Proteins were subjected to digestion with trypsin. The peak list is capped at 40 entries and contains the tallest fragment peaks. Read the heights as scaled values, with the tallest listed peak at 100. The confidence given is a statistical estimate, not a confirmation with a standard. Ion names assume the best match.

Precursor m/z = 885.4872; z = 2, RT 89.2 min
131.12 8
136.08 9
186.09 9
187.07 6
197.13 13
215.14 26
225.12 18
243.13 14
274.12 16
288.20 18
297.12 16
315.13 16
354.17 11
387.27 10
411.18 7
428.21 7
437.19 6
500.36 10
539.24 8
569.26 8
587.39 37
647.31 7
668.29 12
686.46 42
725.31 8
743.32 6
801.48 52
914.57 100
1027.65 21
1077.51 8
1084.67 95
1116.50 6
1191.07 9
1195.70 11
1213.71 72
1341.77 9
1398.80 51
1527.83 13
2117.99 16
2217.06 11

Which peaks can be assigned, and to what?
m/z 186.09: internal GQ
m/z 187.07: internal EG
m/z 215.14: a2
m/z 225.12: b2-H2O
m/z 243.13: b2
m/z 288.20: y2
m/z 297.12: internal EGQ-H2O
m/z 315.13: internal EGQ
m/z 354.17: b3-H2O
m/z 387.27: y3
m/z 411.18: b4-H2O
m/z 428.21: internal LEGQ
m/z 500.36: y4
m/z 539.24: b5-H2O
m/z 587.39: y5
m/z 668.29: b6-H2O
m/z 686.46: y6
m/z 725.31: b7-H2O
m/z 743.32: b7
m/z 801.48: y7
m/z 914.57: y8
m/z 1027.65: y9
m/z 1084.67: y10
m/z 1195.70: y11-H2O
m/z 1213.71: y11
m/z 1341.77: y12
m/z 1398.80: y13
m/z 1527.83: y14

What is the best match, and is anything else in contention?
ELEGQEGILDVSLVRL
Probability: 0.99
Competing matches: n/a

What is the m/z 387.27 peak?
The peak at m/z 387.27 comes from y3, that is, the last 3 residues (VRL), charge 1+.

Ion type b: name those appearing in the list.
b2 and b7.